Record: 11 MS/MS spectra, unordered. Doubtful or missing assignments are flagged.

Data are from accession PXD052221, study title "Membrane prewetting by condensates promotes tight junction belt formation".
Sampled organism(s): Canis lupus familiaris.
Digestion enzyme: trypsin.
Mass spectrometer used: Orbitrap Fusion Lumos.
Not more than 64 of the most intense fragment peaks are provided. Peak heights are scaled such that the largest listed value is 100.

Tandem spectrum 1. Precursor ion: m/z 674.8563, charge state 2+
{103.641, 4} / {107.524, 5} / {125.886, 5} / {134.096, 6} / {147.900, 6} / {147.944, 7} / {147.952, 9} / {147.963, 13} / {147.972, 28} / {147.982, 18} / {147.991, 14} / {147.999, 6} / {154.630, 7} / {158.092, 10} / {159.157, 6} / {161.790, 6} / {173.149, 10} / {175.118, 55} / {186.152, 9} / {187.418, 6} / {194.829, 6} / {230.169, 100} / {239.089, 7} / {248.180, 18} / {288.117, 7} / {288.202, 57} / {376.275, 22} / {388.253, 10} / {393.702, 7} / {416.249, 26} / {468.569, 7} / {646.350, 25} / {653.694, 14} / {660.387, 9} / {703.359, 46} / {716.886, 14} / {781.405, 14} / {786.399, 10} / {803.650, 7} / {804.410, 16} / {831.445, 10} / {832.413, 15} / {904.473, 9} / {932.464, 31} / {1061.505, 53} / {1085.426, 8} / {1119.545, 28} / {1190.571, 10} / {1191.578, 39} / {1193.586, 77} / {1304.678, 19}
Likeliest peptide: (tmt)-WTGETQEIR
Conf.: good, 95%
Mods: a TMT 6/10/11-plex tag on the N-terminus
Chemical formula: C56[13C]4H94N15[15N]O19
Share of listed intensity explained: 49%
Bonds covered: 7 of 8
Residues the ladder does not order: G3-E4
Peak identities:
{103.641, 4} unassigned / {107.524, 5} unassigned / {125.886, 5} unassigned / {134.096, 6} unassigned / {147.900, 6} unassigned / {147.944, 7} unassigned / {147.952, 9} unassigned / {147.963, 13} unassigned / {147.972, 28} unassigned / {147.982, 18} unassigned / {147.991, 14} unassigned / {147.999, 6} unassigned / {154.630, 7} unassigned / {158.092, 10} y1-17 / {159.157, 6} unassigned / {161.790, 6} unassigned / {173.149, 10} unassigned / {175.118, 55} y1 / {186.152, 9} unassigned / {187.418, 6} unassigned / {194.829, 6} unassigned / {230.169, 100} tag ion / {239.089, 7} unassigned / {248.180, 18} unassigned / {288.117, 7} int(TGE) / {288.202, 57} y2 / {376.275, 22} unassigned / {388.253, 10} a1 / {393.702, 7} unassigned / {416.249, 26} b1 / {468.569, 7} unassigned / {646.350, 25} y5 / {653.694, 14} unassigned / {660.387, 9} unassigned / {703.359, 46} b4 / {716.886, 14} unassigned / {781.405, 14} unassigned / {786.399, 10} b5-18 / {803.650, 7} unassigned / {804.410, 16} b5 / {831.445, 10} unassigned / {832.413, 15} y7 / {904.473, 9} a6 / {932.464, 31} b6 / {1061.505, 53} b7 / {1085.426, 8} unassigned / {1119.545, 28} unassigned / {1190.571, 10} unassigned / {1191.578, 39} unassigned / {1193.586, 77} unassigned / {1304.678, 19} unassigned

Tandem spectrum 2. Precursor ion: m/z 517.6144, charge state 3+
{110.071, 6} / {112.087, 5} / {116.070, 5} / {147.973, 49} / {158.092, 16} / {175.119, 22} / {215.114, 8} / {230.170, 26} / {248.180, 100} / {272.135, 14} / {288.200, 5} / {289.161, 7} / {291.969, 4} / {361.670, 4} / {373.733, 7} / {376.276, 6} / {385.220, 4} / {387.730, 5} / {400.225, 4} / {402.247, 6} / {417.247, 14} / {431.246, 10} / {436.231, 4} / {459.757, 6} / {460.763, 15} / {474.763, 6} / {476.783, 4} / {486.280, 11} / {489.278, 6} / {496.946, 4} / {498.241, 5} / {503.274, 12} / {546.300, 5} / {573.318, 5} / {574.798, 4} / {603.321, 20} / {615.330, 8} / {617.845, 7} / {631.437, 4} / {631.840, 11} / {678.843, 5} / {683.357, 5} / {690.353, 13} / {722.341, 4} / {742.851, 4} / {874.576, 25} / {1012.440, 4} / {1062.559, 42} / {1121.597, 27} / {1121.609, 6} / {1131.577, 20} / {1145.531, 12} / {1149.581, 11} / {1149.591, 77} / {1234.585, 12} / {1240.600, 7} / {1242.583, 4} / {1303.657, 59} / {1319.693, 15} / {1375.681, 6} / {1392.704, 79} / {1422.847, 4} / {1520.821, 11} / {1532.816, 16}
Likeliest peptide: unassigned

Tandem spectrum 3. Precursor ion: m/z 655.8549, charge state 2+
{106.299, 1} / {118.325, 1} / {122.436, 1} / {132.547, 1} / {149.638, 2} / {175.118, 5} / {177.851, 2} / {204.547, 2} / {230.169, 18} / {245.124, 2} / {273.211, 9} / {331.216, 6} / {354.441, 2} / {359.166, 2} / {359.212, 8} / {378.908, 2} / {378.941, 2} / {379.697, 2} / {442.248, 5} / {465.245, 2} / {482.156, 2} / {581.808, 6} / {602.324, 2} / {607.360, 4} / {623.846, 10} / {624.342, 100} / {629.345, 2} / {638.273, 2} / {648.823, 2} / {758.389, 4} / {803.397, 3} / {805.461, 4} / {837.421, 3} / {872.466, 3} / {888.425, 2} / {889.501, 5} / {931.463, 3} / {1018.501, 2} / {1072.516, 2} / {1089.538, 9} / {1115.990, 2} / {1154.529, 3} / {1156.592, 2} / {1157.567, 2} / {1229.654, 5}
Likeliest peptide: no reliable match

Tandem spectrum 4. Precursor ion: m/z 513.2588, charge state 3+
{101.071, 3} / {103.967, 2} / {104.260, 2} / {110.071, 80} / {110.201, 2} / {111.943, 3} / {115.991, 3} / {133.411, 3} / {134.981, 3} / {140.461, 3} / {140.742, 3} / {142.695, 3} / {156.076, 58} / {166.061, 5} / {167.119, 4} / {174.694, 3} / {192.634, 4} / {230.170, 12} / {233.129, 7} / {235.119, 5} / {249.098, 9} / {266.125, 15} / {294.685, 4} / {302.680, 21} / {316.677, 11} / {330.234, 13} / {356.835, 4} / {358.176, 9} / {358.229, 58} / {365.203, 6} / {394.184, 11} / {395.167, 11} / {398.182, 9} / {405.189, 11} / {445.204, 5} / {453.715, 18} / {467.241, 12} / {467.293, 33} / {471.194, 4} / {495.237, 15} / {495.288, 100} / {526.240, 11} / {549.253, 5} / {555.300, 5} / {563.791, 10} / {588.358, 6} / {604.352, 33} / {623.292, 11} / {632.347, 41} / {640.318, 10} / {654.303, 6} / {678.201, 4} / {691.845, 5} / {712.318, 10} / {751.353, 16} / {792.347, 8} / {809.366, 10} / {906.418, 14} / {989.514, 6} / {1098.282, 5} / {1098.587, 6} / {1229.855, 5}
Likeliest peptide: no peptide assigned

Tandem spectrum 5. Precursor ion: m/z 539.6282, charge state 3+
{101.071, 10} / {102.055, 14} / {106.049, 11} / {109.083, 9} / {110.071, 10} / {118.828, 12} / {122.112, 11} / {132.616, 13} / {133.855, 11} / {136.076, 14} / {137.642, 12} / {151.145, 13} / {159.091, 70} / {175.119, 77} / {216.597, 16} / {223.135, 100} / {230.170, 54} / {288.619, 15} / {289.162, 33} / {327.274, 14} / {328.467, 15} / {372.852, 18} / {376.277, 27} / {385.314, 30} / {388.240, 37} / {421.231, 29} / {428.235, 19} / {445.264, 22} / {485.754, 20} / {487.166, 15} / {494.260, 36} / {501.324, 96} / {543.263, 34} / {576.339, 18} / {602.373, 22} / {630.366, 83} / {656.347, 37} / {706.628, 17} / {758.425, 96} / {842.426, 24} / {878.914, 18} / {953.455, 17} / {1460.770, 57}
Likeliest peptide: (tmt)-GTLEQWIDNRR
Conf.: good, 90%
Mods: a TMT 6/10/11-plex tag on the N-terminus
Chemical formula: C67[13C]4H114N21[15N]O21
Share of listed intensity explained: 64%
Bonds covered: 6 of 10
Residues the ladder does not order: G1-T2, W6-D8, N9-R10
Peak identities:
{101.071, 10} imm(Q) / {102.055, 14} imm(E) / {106.049, 11} unassigned / {109.083, 9} unassigned / {110.071, 10} unassigned / {118.828, 12} unassigned / {122.112, 11} unassigned / {132.616, 13} unassigned / {133.855, 11} unassigned / {136.076, 14} unassigned / {137.642, 12} unassigned / {151.145, 13} unassigned / {159.091, 70} imm(W) / {175.119, 77} y1 / {216.597, 16} unassigned / {223.135, 100} y3^2 / {230.170, 54} tag ion / {288.619, 15} unassigned / {289.162, 33} unassigned / {327.274, 14} unassigned / {328.467, 15} unassigned / {372.852, 18} unassigned / {376.277, 27} unassigned / {385.314, 30} unassigned / {388.240, 37} b2 / {421.231, 29} unassigned / {428.235, 19} y3-17 / {445.264, 22} y3 / {485.754, 20} unassigned / {487.166, 15} unassigned / {494.260, 36} y7^2 / {501.324, 96} b3 / {543.263, 34} y4-17 / {576.339, 18} unassigned / {602.373, 22} a4 / {630.366, 83} b4 / {656.347, 37} y5-17 / {706.628, 17} unassigned / {758.425, 96} b5 / {842.426, 24} y6-17 / {878.914, 18} unassigned / {953.455, 17} unassigned / {1460.770, 57} unassigned

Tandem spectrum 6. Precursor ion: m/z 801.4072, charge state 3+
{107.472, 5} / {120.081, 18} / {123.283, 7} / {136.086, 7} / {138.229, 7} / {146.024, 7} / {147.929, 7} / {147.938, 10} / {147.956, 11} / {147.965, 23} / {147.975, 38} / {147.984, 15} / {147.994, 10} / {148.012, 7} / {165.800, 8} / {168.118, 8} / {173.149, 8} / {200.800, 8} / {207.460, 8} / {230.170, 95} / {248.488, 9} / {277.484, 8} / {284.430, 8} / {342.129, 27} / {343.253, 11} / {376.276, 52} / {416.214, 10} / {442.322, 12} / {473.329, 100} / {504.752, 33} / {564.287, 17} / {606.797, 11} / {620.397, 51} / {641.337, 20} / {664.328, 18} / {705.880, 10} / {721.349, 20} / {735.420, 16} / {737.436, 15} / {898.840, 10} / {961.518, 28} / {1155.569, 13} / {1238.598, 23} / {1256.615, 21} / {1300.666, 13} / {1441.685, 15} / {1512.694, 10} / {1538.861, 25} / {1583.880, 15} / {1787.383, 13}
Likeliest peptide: (tmt)-REDGGYTFTANPEDFPK(tmt)
Conf.: firm, 99%
Mods: a TMT 6/10/11-plex tag on the N-terminus and a TMT 6/10/11-plex tag on K17
Chemical formula: C102[13C]8H162N24[15N]2O34
Share of listed intensity explained: 56%
Bonds covered: 9 of 16
Residues the ladder does not order: R1-T7, P12-E13
Peak identities:
{107.472, 5} unassigned / {120.081, 18} imm(F) / {123.283, 7} unassigned / {136.086, 7} unassigned / {138.229, 7} unassigned / {146.024, 7} unassigned / {147.929, 7} unassigned / {147.938, 10} unassigned / {147.956, 11} unassigned / {147.965, 23} unassigned / {147.975, 38} unassigned / {147.984, 15} unassigned / {147.994, 10} unassigned / {148.012, 7} unassigned / {165.800, 8} unassigned / {168.118, 8} unassigned / {173.149, 8} unassigned / {200.800, 8} unassigned / {207.460, 8} unassigned / {230.170, 95} tag ion / {248.488, 9} unassigned / {277.484, 8} unassigned / {284.430, 8} unassigned / {342.129, 27} int(PED) / {343.253, 11} unassigned / {376.276, 52} y1 / {416.214, 10} unassigned / {442.322, 12} unassigned / {473.329, 100} y2 / {504.752, 33} b7^2 / {564.287, 17} unassigned / {606.797, 11} unassigned / {620.397, 51} y3 / {641.337, 20} unassigned / {664.328, 18} b10^2 / {705.880, 10} unassigned / {721.349, 20} b11^2 / {735.420, 16} y4 / {737.436, 15} unassigned / {898.840, 10} unassigned / {961.518, 28} y6 / {1155.569, 13} b8 / {1238.598, 23} b9-18 / {1256.615, 21} b9 / {1300.666, 13} unassigned / {1441.685, 15} b11 / {1512.694, 10} unassigned / {1538.861, 25} unassigned / {1583.880, 15} unassigned / {1787.383, 13} unassigned

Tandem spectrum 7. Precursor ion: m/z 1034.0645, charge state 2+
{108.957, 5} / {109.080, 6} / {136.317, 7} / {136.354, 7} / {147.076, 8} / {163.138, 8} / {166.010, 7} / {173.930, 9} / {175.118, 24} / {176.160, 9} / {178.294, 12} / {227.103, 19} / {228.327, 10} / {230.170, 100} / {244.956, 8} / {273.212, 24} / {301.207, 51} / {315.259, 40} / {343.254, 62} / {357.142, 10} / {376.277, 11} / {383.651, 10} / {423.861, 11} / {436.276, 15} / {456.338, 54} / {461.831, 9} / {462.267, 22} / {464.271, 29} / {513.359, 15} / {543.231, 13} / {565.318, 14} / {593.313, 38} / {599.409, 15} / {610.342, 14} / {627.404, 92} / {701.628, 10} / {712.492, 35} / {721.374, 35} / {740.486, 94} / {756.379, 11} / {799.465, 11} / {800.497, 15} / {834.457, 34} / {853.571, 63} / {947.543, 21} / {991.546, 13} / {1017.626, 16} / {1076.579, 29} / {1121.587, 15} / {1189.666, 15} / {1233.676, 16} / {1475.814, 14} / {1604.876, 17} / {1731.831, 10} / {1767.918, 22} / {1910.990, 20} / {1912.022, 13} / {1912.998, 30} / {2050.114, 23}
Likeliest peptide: (tmt)-AYEQILEITSVESSLR
Conf.: firm, 98%
Mods: a TMT 6/10/11-plex tag on the N-terminus
Chemical formula: C88[13C]4H152N21[15N]O31
Share of listed intensity explained: 35%
Bonds covered: 10 of 15
Residues the ladder does not order: T9-E12, S13-L15
Peak identities:
{108.957, 5} unassigned / {109.080, 6} unassigned / {136.317, 7} unassigned / {136.354, 7} unassigned / {147.076, 8} unassigned / {163.138, 8} unassigned / {166.010, 7} unassigned / {173.930, 9} unassigned / {175.118, 24} y1 / {176.160, 9} unassigned / {178.294, 12} unassigned / {227.103, 19} unassigned / {228.327, 10} unassigned / {230.170, 100} tag ion / {244.956, 8} unassigned / {273.212, 24} a1 / {301.207, 51} b1 / {315.259, 40} unassigned / {343.254, 62} unassigned / {357.142, 10} unassigned / {376.277, 11} unassigned / {383.651, 10} unassigned / {423.861, 11} unassigned / {436.276, 15} a2 / {456.338, 54} unassigned / {461.831, 9} unassigned / {462.267, 22} y4 / {464.271, 29} b2 / {513.359, 15} unassigned / {543.231, 13} unassigned / {565.318, 14} a3 / {593.313, 38} b3 / {599.409, 15} unassigned / {610.342, 14} unassigned / {627.404, 92} unassigned / {701.628, 10} unassigned / {712.492, 35} unassigned / {721.374, 35} b4 / {740.486, 94} unassigned / {756.379, 11} unassigned / {799.465, 11} unassigned / {800.497, 15} unassigned / {834.457, 34} b5 / {853.571, 63} unassigned / {947.543, 21} b6 / {991.546, 13} y9 / {1017.626, 16} unassigned / {1076.579, 29} b7 / {1121.587, 15} unassigned / {1189.666, 15} b8 / {1233.676, 16} y11 / {1475.814, 14} unassigned / {1604.876, 17} unassigned / {1731.831, 10} unassigned / {1767.918, 22} unassigned / {1910.990, 20} unassigned / {1912.022, 13} unassigned / {1912.998, 30} unassigned / {2050.114, 23} unassigned

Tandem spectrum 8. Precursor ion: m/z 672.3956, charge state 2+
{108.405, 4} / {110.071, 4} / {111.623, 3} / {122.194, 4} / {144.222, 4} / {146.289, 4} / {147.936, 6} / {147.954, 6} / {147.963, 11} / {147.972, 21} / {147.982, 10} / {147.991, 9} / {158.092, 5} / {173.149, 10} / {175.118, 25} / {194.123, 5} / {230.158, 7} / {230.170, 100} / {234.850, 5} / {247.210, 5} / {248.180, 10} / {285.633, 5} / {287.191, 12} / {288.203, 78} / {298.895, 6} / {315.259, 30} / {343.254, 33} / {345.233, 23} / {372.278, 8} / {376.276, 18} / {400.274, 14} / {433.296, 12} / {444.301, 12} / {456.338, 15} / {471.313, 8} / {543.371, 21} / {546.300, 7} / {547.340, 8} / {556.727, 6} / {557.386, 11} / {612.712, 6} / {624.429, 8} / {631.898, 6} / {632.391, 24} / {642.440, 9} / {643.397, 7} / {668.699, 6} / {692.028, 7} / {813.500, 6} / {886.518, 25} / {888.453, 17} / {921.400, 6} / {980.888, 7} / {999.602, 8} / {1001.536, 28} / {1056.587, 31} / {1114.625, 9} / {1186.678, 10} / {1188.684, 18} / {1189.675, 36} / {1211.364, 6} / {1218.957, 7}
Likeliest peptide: (tmt)-ILSVNGQDLR
Conf.: good, 90%
Mods: a TMT 6/10/11-plex tag on the N-terminus
Chemical formula: C55[13C]4H103N16[15N]O18
Share of listed intensity explained: 47%
Bonds covered: 7 of 9
Residues the ladder does not order: N5-G6, Q7-D8
Peak identities:
{108.405, 4} unassigned / {110.071, 4} unassigned / {111.623, 3} unassigned / {122.194, 4} unassigned / {144.222, 4} unassigned / {146.289, 4} unassigned / {147.936, 6} unassigned / {147.954, 6} unassigned / {147.963, 11} unassigned / {147.972, 21} unassigned / {147.982, 10} unassigned / {147.991, 9} unassigned / {158.092, 5} y1-17 / {173.149, 10} unassigned / {175.118, 25} y1 / {194.123, 5} unassigned / {230.158, 7} unassigned / {230.170, 100} tag ion / {234.850, 5} unassigned / {247.210, 5} unassigned / {248.180, 10} unassigned / {285.633, 5} unassigned / {287.191, 12} unassigned / {288.203, 78} y2 / {298.895, 6} unassigned / {315.259, 30} a1 / {343.254, 33} b1 / {345.233, 23} unassigned / {372.278, 8} unassigned / {376.276, 18} unassigned / {400.274, 14} unassigned / {433.296, 12} unassigned / {444.301, 12} unassigned / {456.338, 15} b2 / {471.313, 8} unassigned / {543.371, 21} b3 / {546.300, 7} unassigned / {547.340, 8} unassigned / {556.727, 6} unassigned / {557.386, 11} unassigned / {612.712, 6} unassigned / {624.429, 8} b4-18 / {631.898, 6} unassigned / {632.391, 24} unassigned / {642.440, 9} b4 / {643.397, 7} unassigned / {668.699, 6} unassigned / {692.028, 7} unassigned / {813.500, 6} b6 / {886.518, 25} unassigned / {888.453, 17} y8 / {921.400, 6} unassigned / {980.888, 7} unassigned / {999.602, 8} unassigned / {1001.536, 28} y9 / {1056.587, 31} b8 / {1114.625, 9} unassigned / {1186.678, 10} unassigned / {1188.684, 18} unassigned / {1189.675, 36} unassigned / {1211.364, 6} unassigned / {1218.957, 7} unassigned

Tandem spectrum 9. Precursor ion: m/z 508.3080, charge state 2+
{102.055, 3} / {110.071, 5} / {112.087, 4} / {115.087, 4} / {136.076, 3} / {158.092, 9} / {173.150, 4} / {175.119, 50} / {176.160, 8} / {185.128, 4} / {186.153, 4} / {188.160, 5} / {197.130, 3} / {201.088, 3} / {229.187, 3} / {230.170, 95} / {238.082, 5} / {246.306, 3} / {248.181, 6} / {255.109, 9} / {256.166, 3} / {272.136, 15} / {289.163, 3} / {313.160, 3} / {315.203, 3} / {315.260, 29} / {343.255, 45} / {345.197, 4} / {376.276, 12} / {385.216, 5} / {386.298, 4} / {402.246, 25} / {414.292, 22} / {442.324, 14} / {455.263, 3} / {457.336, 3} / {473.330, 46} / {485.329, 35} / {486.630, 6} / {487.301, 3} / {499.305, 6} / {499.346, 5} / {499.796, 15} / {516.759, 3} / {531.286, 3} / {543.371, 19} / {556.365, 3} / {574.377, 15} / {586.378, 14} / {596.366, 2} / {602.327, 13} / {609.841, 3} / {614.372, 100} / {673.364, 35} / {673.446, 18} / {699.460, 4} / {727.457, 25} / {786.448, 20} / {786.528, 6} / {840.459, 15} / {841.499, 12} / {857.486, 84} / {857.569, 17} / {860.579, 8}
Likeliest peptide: (tmt)-LAAELNR
Conf.: good, 90%
Mods: a TMT 6/10/11-plex tag on the N-terminus
Chemical formula: C41[13C]4H79N12[15N]O13
Share of listed intensity explained: 61%
Bonds covered: 6 of 6
Residues the ladder does not order: none
Peak identities:
{102.055, 3} imm(E) / {110.071, 5} unassigned / {112.087, 4} imm(R-17) / {115.087, 4} unassigned / {136.076, 3} unassigned / {158.092, 9} y1-17 / {173.150, 4} unassigned / {175.119, 50} y1 / {176.160, 8} unassigned / {185.128, 4} unassigned / {186.153, 4} unassigned / {188.160, 5} unassigned / {197.130, 3} unassigned / {201.088, 3} int(AE) / {229.187, 3} unassigned / {230.170, 95} tag ion / {238.082, 5} unassigned / {246.306, 3} unassigned / {248.181, 6} unassigned / {255.109, 9} unassigned / {256.166, 3} unassigned / {272.136, 15} y2-17 / {289.163, 3} y2 / {313.160, 3} unassigned / {315.203, 3} unassigned / {315.260, 29} a1 / {343.255, 45} b1 / {345.197, 4} unassigned / {376.276, 12} unassigned / {385.216, 5} y3-17 / {386.298, 4} a2 / {402.246, 25} y3 / {414.292, 22} b2 / {442.324, 14} unassigned / {455.263, 3} unassigned / {457.336, 3} a3 / {473.330, 46} unassigned / {485.329, 35} b3 / {486.630, 6} unassigned / {487.301, 3} unassigned / {499.305, 6} p-18^2 / {499.346, 5} unassigned / {499.796, 15} p-17^2 / {516.759, 3} unassigned / {531.286, 3} y4 / {543.371, 19} unassigned / {556.365, 3} unassigned / {574.377, 15} unassigned / {586.378, 14} a4 / {596.366, 2} b4-18 / {602.327, 13} y5 / {609.841, 3} unassigned / {614.372, 100} b4 / {673.364, 35} y6 / {673.446, 18} unassigned / {699.460, 4} a5 / {727.457, 25} b5 / {786.448, 20} unassigned / {786.528, 6} unassigned / {840.459, 15} unassigned / {841.499, 12} b6 / {857.486, 84} unassigned / {857.569, 17} unassigned / {860.579, 8} unassigned

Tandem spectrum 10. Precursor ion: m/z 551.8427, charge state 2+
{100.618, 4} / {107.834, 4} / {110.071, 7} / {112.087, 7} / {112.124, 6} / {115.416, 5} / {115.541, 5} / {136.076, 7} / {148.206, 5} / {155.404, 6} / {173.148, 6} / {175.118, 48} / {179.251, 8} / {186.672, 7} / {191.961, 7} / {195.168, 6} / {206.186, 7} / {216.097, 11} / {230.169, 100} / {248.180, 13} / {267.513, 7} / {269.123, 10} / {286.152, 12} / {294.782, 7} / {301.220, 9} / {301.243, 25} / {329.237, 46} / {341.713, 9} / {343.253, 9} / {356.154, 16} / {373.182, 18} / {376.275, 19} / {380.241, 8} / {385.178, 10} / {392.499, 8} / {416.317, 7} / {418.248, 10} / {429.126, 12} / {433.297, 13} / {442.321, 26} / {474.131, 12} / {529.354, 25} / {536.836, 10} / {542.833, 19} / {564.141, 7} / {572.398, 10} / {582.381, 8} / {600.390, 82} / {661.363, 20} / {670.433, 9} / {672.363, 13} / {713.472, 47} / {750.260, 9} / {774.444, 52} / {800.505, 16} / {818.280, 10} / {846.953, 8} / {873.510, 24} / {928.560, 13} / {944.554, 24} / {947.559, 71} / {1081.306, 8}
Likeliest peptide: (tmt)-VLSALSQR
Conf.: good, 95%
Mods: a TMT 6/10/11-plex tag on the N-terminus
Chemical formula: C45[13C]4H88N13[15N]O14
Share of listed intensity explained: 56%
Bonds covered: 7 of 7
Residues the ladder does not order: none
Peak identities:
{100.618, 4} unassigned / {107.834, 4} unassigned / {110.071, 7} unassigned / {112.087, 7} imm(R-17) / {112.124, 6} unassigned / {115.416, 5} unassigned / {115.541, 5} unassigned / {136.076, 7} unassigned / {148.206, 5} unassigned / {155.404, 6} unassigned / {173.148, 6} unassigned / {175.118, 48} y1 / {179.251, 8} unassigned / {186.672, 7} unassigned / {191.961, 7} unassigned / {195.168, 6} unassigned / {206.186, 7} unassigned / {216.097, 11} int(SQ) / {230.169, 100} tag ion / {248.180, 13} unassigned / {267.513, 7} unassigned / {269.123, 10} unassigned / {286.152, 12} y2-17 / {294.782, 7} unassigned / {301.220, 9} unassigned / {301.243, 25} a1 / {329.237, 46} b1 / {341.713, 9} unassigned / {343.253, 9} unassigned / {356.154, 16} unassigned / {373.182, 18} y3-17 / {376.275, 19} unassigned / {380.241, 8} unassigned / {385.178, 10} unassigned / {392.499, 8} unassigned / {416.317, 7} unassigned / {418.248, 10} unassigned / {429.126, 12} unassigned / {433.297, 13} unassigned / {442.321, 26} b2 / {474.131, 12} unassigned / {529.354, 25} b3 / {536.836, 10} unassigned / {542.833, 19} p-18^2 / {564.141, 7} unassigned / {572.398, 10} a4 / {582.381, 8} b4-18 / {600.390, 82} b4 / {661.363, 20} y6 / {670.433, 9} unassigned / {672.363, 13} unassigned / {713.472, 47} b5 / {750.260, 9} unassigned / {774.444, 52} y7 / {800.505, 16} b6 / {818.280, 10} unassigned / {846.953, 8} unassigned / {873.510, 24} unassigned / {928.560, 13} b7 / {944.554, 24} unassigned / {947.559, 71} unassigned / {1081.306, 8} unassigned

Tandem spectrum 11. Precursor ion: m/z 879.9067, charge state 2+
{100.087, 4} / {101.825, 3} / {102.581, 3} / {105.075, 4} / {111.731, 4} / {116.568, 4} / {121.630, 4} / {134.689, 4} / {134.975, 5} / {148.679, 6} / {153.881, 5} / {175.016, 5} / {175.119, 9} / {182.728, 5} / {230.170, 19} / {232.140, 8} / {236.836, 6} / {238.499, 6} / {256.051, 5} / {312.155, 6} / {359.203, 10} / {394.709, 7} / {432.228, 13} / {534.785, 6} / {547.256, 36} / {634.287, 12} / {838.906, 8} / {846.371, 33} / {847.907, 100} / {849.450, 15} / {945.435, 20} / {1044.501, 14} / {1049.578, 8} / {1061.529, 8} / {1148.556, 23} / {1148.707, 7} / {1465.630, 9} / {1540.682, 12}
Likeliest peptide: (tmt)-SDDSPDVVYETM(ox)R
Conf.: good, 95%
Mods: a TMT 6/10/11-plex tag on the N-terminus and oxidation on M12
Chemical formula: C70[13C]4H116N17[15N]O29S
Share of listed intensity explained: 70%
Bonds covered: 7 of 12
Residues the ladder does not order: S1-D2, P5-D6, Y9-M12
Peak identities:
{100.087, 4} unassigned / {101.825, 3} unassigned / {102.581, 3} unassigned / {105.075, 4} unassigned / {111.731, 4} unassigned / {116.568, 4} unassigned / {121.630, 4} unassigned / {134.689, 4} unassigned / {134.975, 5} unassigned / {148.679, 6} unassigned / {153.881, 5} unassigned / {175.016, 5} unassigned / {175.119, 9} y1 / {182.728, 5} unassigned / {230.170, 19} tag ion / {232.140, 8} unassigned / {236.836, 6} unassigned / {238.499, 6} unassigned / {256.051, 5} unassigned / {312.155, 6} int(PDV) / {359.203, 10} y3-64 / {394.709, 7} unassigned / {432.228, 13} b2 / {534.785, 6} unassigned / {547.256, 36} b3 / {634.287, 12} b4 / {838.906, 8} unassigned / {846.371, 33} b6 / {847.907, 100} p-64^2 / {849.450, 15} y7-64 / {945.435, 20} b7 / {1044.501, 14} b8 / {1049.578, 8} unassigned / {1061.529, 8} y9-64 / {1148.556, 23} y10-64 / {1148.707, 7} unassigned / {1465.630, 9} unassigned / {1540.682, 12} unassigned